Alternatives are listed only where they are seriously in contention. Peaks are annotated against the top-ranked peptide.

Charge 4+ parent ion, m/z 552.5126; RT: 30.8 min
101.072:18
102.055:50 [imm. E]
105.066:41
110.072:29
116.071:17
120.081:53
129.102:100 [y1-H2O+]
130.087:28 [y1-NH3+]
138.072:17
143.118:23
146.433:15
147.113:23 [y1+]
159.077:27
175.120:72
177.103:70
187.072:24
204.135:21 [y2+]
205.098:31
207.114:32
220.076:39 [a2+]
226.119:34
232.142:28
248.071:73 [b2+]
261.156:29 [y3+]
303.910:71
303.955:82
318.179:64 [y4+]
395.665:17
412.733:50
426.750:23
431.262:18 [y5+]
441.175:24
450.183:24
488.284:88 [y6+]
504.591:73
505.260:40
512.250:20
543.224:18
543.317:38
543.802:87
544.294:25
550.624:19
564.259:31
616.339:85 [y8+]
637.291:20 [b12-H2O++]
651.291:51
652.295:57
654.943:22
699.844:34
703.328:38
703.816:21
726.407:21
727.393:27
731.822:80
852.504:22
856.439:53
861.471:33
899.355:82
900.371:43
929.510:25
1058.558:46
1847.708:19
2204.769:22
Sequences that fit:
  C[Carbamidomethyl]SSC[Carbamidomethyl]KRPITGGSGGGEGAGLGGGK - 90%
PTMs: carbamidomethylation on C1 and carbamidomethylation on C4
Calculated monoisotopic mass: 2206.0219 Da
Precursor error: -0.3 ppm
Intensity explained: 25%
Bonds covered: 8 of 23
Protein: Four and a half LIM domains protein 3 (Fhl3, Q9R059)
Species: Mus musculus
Neutral mass: 2206.021 Da
Residues the ladder does not order: C1-S2, S3-E16, G17-A18

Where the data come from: The sample was prepared from Mus musculus. Conditions of this sample: genotype: wild type; health: healthy. The sample was digested using trypsin. Fragment spectra were generated by HCD and measured on Q Exactive HF-X.